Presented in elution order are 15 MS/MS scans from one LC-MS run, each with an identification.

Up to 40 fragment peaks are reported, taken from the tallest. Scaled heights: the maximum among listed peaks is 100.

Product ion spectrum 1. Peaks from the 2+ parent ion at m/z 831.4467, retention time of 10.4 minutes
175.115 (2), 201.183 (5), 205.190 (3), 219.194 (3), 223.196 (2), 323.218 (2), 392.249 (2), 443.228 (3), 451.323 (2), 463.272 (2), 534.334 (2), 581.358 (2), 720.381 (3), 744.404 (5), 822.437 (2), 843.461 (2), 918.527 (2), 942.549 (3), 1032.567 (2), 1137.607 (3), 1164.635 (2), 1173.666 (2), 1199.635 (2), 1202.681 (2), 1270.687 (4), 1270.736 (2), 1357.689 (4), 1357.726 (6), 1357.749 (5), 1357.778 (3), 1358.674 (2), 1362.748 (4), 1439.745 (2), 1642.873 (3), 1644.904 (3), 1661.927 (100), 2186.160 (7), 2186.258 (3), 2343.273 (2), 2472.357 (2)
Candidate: (+304.21)-SAAGEVVGGVAPTSR - very likely, 90%
Mods: an iTRAQ 8-plex tag on the N-terminus | Bonds covered: 7 of 14
Explained peaks:
1661.927,parent
744.404,y8
1270.687,y14
720.381,b5
942.549,y10
443.228,y4-NH3
843.461,y9
1202.681,b11
1032.567,b9
918.527,b7
1199.635,y13
392.249,b1

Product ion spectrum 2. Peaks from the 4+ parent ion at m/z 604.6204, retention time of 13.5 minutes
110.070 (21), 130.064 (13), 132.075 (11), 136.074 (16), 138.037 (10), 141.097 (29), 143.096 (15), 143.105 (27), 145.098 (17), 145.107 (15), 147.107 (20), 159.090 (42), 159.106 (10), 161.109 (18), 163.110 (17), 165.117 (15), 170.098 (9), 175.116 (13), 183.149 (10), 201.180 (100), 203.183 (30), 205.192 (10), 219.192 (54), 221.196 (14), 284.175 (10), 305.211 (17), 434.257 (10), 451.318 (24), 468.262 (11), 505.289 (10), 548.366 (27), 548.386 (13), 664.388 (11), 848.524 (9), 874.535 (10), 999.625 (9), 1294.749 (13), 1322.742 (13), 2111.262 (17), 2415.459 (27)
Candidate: (+304.21)-YGRPLLGC(+57.02)TIK(+304.21)PK(+304.21) - very likely, 90%
Mods: an iTRAQ 8-plex tag on the N-terminus, carbamidomethylation on C8, an iTRAQ 8-plex tag on K11 and an iTRAQ 8-plex tag on K13 | Bonds covered: 3 of 12
Explained peaks:
2415.459,parent
548.366,y2
451.318,y1
305.211,cleaved tag
136.074,imm. Y
1322.742,b9

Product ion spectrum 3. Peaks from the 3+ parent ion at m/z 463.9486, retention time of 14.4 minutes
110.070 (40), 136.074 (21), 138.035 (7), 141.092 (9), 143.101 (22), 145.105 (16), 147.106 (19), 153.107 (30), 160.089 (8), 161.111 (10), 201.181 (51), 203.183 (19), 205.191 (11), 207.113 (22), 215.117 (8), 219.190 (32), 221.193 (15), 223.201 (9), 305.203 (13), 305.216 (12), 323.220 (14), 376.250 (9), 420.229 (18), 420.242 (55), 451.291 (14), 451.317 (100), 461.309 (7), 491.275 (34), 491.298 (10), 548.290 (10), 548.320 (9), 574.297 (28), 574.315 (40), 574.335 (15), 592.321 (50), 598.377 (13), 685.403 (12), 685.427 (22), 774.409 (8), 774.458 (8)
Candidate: (+304.21)-DATISFK(+304.21) - near certain, 99%
Mods: an iTRAQ 8-plex tag on the N-terminus and an iTRAQ 8-plex tag on K7 | Bonds covered: 6 of 6
Explained peaks:
451.317,y1
420.242,b1
592.321,b3
574.315,b3-H2O
491.275,b2
685.427,y3
598.377,y2

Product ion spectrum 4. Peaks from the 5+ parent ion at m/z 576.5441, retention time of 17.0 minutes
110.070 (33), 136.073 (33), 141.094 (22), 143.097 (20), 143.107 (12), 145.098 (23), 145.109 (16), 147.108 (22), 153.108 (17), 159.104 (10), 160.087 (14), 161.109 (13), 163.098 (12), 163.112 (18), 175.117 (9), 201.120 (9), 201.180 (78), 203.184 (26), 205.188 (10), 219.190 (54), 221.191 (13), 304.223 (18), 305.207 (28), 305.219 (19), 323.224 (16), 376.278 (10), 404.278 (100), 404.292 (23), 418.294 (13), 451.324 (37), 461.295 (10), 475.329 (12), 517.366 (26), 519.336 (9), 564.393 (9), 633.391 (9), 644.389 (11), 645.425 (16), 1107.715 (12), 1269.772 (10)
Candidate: (+304.21)-VIQFSEK(+304.21)PK(+304.21)DDDLK(+304.21) - very likely, 90%
Mods: an iTRAQ 8-plex tag on the N-terminus, an iTRAQ 8-plex tag on K7, an iTRAQ 8-plex tag on K9 and an iTRAQ 8-plex tag on K14 | Bonds covered: 5 of 13
Explained peaks:
404.278,b1
451.324,y1
517.366,b2
645.425,b3
564.393,y2

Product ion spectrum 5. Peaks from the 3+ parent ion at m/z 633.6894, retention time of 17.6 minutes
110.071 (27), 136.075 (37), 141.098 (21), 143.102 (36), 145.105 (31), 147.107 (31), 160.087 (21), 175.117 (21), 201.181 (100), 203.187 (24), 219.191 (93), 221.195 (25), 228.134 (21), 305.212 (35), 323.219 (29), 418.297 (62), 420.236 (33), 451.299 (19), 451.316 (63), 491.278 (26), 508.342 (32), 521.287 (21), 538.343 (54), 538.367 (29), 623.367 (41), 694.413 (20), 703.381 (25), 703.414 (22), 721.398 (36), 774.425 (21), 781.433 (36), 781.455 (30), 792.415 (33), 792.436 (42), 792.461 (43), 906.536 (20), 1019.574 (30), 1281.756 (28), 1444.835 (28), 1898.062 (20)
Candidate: (+304.21)-DTISALNVSADGK(+304.21) - near certain, 99%
Mods: an iTRAQ 8-plex tag on the N-terminus and an iTRAQ 8-plex tag on K13 | Bonds covered: 10 of 12
Explained peaks:
451.316,y1
792.436,b5
623.367,y3
721.398,b4
781.433,y5
305.212,cleaved tag
420.236,b1
508.342,y2
1019.574,b7
703.381,b4-H2O
521.287,b2
774.425,b5-H2O
694.413,y4

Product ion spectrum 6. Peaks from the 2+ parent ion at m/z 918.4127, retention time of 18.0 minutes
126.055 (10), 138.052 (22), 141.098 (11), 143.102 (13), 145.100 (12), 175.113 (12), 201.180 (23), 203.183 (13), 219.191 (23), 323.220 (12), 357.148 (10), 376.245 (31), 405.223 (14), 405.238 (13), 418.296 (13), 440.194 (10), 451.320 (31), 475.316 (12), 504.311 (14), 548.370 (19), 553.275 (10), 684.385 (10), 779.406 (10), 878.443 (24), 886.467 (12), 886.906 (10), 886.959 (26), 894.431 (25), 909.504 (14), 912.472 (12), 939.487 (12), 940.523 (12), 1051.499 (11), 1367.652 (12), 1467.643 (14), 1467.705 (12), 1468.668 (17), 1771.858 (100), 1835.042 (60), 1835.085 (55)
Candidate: (+304.21)-AQSMGDASSLDFM(+15.99)R - very likely, 90%
Mods: an iTRAQ 8-plex tag on the N-terminus and oxidation on M13 | Bonds covered: 5 of 13
Explained peaks:
376.245,b1
894.431,b6
878.443,y8-CH4SO
504.311,b2
1367.652,b11
779.406,b5

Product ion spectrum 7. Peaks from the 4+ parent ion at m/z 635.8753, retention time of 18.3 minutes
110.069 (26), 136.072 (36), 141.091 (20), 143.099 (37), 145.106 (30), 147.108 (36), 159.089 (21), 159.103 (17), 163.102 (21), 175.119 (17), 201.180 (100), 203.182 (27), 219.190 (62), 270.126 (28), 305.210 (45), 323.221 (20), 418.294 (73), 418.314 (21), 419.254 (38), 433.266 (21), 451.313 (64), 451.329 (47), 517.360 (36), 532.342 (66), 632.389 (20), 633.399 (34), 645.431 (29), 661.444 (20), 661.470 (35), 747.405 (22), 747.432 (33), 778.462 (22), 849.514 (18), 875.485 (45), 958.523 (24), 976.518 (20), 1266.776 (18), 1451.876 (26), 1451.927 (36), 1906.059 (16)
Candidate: (+304.21)-IVDDQTISVDGK(+304.21)PIK(+304.21) - near certain, 99%
Mods: an iTRAQ 8-plex tag on the N-terminus, an iTRAQ 8-plex tag on K12 and an iTRAQ 8-plex tag on K15 | Bonds covered: 10 of 14
Explained peaks:
418.294,b1
451.313,y1
305.210,cleaved tag
875.485,b5
517.360,b2
633.399,y6(2+)
1451.876,y8
958.523,b6-H2O
747.405,b4
632.389,b3
661.444,y3
976.518,b6

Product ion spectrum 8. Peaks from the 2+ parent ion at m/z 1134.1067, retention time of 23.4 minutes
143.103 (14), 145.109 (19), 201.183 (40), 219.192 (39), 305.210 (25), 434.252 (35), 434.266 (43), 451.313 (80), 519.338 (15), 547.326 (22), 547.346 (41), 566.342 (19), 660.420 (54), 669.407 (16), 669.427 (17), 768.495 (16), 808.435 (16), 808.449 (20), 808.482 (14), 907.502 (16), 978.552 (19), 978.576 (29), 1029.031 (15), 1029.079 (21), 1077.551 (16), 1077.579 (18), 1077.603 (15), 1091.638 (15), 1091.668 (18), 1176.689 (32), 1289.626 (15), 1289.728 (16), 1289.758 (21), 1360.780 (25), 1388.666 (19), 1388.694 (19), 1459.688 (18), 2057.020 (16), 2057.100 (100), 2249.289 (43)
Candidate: (+304.21)-ELLSNSEVIAVNQDK(+304.21) - near certain, 99%
Mods: an iTRAQ 8-plex tag on the N-terminus and an iTRAQ 8-plex tag on K15 | Bonds covered: 10 of 14
Explained peaks:
451.313,y1
660.420,b3
547.346,b2
434.252,b1
305.210,cleaved tag
1360.780,b10
808.449,y4
566.342,y2
978.552,y6
1077.579,b7
907.502,y5
1289.728,b9
519.338,a2
1091.638,y7

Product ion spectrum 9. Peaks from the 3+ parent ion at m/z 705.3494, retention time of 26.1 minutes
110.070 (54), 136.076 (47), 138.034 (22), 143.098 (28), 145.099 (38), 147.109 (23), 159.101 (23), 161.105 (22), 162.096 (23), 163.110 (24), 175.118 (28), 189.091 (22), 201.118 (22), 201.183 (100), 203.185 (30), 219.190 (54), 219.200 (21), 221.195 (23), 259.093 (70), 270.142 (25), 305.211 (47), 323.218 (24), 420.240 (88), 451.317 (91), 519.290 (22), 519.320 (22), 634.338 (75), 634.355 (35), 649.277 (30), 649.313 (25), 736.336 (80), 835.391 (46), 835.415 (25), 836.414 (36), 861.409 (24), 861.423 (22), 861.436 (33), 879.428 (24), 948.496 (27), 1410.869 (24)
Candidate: (+304.21)-DVDASSLSSIVSSESGNR - very likely, 90%
Mods: an iTRAQ 8-plex tag on the N-terminus | Bonds covered: 7 of 17
Explained peaks:
420.240,b1
736.336,y7
634.338,b3
305.211,cleaved tag
835.391,y8
649.277,y6
175.118,y1
879.428,b6
861.423,b6-H2O

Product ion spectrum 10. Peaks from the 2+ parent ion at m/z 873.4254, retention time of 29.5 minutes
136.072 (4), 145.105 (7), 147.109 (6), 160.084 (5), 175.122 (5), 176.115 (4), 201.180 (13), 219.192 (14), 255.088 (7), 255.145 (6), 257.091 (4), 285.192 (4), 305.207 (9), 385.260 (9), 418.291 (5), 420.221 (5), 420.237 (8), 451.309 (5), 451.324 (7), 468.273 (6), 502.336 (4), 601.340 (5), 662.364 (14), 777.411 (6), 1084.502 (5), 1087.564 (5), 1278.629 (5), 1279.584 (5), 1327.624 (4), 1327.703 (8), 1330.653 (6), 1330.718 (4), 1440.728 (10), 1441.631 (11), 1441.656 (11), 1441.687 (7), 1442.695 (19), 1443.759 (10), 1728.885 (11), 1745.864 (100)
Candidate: (+304.21)-YGSELDDFVSGPR - very likely, 90%
Mods: an iTRAQ 8-plex tag on the N-terminus | Bonds covered: 3 of 12
Explained peaks:
1745.864,parent
662.364,y6
1330.653,b9
468.273,b1
255.145,y2-NH3
1084.502,b7

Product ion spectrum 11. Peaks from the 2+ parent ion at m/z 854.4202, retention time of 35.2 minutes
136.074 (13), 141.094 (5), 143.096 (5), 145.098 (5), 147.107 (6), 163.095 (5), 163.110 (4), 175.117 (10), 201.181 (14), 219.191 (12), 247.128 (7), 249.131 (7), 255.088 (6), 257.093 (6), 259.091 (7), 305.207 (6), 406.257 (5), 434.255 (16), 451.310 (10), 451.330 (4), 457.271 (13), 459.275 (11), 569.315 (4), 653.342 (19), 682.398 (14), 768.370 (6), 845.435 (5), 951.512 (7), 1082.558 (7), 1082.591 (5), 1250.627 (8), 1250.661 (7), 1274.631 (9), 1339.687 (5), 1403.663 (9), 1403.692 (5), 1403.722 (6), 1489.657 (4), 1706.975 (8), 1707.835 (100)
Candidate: (+304.21)-ETLYEDSMLFR - very likely, 90%
Mods: an iTRAQ 8-plex tag on the N-terminus | Bonds covered: 4 of 10
Explained peaks:
653.342,y5
434.255,b1
136.074,imm. Y
175.117,y1
768.370,y6
845.435,parent-H2O(2+)
406.257,a1

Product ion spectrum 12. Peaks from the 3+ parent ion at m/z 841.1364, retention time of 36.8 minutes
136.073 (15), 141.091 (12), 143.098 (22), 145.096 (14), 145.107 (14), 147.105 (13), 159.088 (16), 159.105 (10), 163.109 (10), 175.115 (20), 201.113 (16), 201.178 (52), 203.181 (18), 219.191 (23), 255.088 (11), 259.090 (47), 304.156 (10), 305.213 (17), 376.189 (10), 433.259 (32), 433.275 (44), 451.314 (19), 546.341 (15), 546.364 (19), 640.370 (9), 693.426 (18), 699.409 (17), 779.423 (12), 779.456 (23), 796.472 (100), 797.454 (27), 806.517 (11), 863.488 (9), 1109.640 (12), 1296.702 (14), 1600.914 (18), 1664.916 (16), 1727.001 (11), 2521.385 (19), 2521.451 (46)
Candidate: (+304.21)-QLFIDGEWK(+304.21)PPILSNR - near certain, 99%
Mods: an iTRAQ 8-plex tag on the N-terminus and an iTRAQ 8-plex tag on K9 | Bonds covered: 8 of 15
Explained peaks:
796.472,y7
2521.451,parent
433.275,b1
779.456,y7-NH3
546.364,b2
693.426,b3
1600.914,y11
699.409,y6
305.213,cleaved tag
806.517,b4
376.189,y3
863.488,b9(2+)

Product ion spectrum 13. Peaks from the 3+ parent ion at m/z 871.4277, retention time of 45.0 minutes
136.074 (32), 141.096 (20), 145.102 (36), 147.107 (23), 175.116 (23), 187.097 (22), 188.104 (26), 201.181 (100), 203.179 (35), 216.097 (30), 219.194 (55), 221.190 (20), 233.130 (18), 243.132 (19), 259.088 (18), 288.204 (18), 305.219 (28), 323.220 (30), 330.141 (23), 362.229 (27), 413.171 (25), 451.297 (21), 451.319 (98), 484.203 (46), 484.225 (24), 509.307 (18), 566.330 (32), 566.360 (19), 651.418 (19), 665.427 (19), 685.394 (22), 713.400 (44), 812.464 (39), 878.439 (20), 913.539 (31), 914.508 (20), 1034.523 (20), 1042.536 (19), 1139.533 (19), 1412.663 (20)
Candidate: (+304.21)-GFGFVTM(+15.99)STVEEAEAAVDK(+304.21) - very likely, 90%
Mods: an iTRAQ 8-plex tag on the N-terminus, oxidation on M7 and an iTRAQ 8-plex tag on K19 | Bonds covered: 8 of 18
Explained peaks:
451.319,y1
713.400,b4
812.464,b5
566.330,b3
362.229,b1
665.427,y3
566.360,y2
1042.536,b7-H2O
509.307,b2

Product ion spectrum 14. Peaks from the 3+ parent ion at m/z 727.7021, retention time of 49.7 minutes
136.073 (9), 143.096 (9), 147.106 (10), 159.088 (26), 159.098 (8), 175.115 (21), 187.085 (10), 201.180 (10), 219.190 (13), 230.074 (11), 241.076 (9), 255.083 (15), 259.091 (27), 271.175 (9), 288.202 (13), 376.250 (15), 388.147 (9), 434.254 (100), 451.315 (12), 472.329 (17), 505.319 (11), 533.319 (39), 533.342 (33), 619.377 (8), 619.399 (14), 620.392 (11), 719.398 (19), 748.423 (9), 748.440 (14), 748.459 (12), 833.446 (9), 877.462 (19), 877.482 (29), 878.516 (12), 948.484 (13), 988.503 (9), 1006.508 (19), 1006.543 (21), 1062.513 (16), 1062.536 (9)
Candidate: (+304.21)-EVWNDNLEEEFALIR - near certain, 99%
Mods: an iTRAQ 8-plex tag on the N-terminus | Bonds covered: 13 of 14
Explained peaks:
434.254,b1
533.319,b2
877.482,y7
259.091,EE internal
175.115,y1
719.398,b3
1006.508,y8
472.329,y4
1062.513,b6
748.440,y6
619.399,y5
288.202,y2
948.484,b5
505.319,a2
833.446,b4
271.175,y2-NH3
988.503,y8-H2O

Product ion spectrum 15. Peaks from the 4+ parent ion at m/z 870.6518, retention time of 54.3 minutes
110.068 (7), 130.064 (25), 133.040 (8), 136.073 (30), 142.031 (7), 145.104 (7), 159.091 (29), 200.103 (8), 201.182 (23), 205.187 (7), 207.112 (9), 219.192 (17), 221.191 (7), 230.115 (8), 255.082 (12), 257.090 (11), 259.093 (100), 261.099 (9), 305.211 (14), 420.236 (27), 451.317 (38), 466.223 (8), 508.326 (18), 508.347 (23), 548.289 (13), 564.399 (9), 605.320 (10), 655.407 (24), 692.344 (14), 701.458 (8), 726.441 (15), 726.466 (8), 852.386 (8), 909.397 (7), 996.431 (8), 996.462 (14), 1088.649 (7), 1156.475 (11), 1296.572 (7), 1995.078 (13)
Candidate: (+304.21)-DQGSC(+57.02)GSC(+57.02)WTFSTTGALEAAYAQAFGK(+304.21) - very likely, 90%
Mods: an iTRAQ 8-plex tag on the N-terminus, carbamidomethylation on C5, carbamidomethylation on C8 and an iTRAQ 8-plex tag on K27 | Bonds covered: 12 of 26
Explained peaks:
451.317,y1
136.073,imm. Y
159.091,imm. W
420.236,b1
655.407,y3
508.347,y2
726.441,y4
305.211,cleaved tag
692.344,b4
548.289,b2
1156.475,b8
605.320,b3
200.103,AQ internal
996.431,b7
852.386,b5
230.115,TGA internal
909.397,b6

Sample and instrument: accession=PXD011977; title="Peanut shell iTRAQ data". The sample was sourced from Arachis hypogaea. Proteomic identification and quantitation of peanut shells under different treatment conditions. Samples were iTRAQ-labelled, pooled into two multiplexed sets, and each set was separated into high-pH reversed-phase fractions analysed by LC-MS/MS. Conditions of this sample: run type: fraction series; material: shell; extract: high-pH reversed-phase peptide fraction; itraq channels: mixed treatment conditions. Enzyme: trypsin. Note that the instrument was TripleTOF 5600.